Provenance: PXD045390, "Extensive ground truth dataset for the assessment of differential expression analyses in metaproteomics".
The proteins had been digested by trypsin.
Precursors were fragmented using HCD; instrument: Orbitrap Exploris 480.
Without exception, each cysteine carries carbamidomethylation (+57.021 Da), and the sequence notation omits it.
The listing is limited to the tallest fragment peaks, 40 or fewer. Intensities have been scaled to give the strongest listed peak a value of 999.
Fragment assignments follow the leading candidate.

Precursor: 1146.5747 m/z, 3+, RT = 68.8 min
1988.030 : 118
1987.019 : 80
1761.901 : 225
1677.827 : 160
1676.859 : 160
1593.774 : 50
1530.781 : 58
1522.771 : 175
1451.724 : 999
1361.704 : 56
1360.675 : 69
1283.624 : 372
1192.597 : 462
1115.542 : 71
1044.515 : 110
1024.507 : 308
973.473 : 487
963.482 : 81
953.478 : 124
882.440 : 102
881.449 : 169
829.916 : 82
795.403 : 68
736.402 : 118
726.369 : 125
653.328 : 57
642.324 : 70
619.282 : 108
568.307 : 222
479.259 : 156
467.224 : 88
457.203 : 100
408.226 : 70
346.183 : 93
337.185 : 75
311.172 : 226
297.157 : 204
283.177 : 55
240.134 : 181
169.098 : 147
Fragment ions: 1451.724 is y16+, 973.473 is y10+, 1192.597 is b14+, 1283.624 is y14+, 1024.507 is b12+, 311.172 is internal-AAAP, 1761.901 is y20+, 568.307 is internal-PKAEAA, 297.157 is internal-PAQ, 240.134 is internal-AAP, 1522.771 is y17+, 881.449 is y20++, 479.259 is internal-PAAAPA, 169.098 is internal-AP, 726.369 is y16++, 953.478 is b11+, 1988.030 is b23+ iso1, 1044.515 is y11+, 619.282 is y6+, 882.440 is b10+, 457.203 is b6+, 346.183 is y3+, 829.916 is b19-H2O++, 1987.019 is b23+, 337.185 is internal-APAP, 1115.542 is y12+, 408.226 is internal-PAAAP, 642.324 is y14++, 1360.675 is b16+, 1593.774 is y18+
Top candidate: ADGAAAPKAEAAPAPAQSTPAAAPAPAAAPASVSADGNR
Confidence: 0.90
Modifications: none; Formula: C145H233N45O52; Calculated mass: 3436.6971 Da; Mass error: +1.5 ppm; Explained intensity: 87%; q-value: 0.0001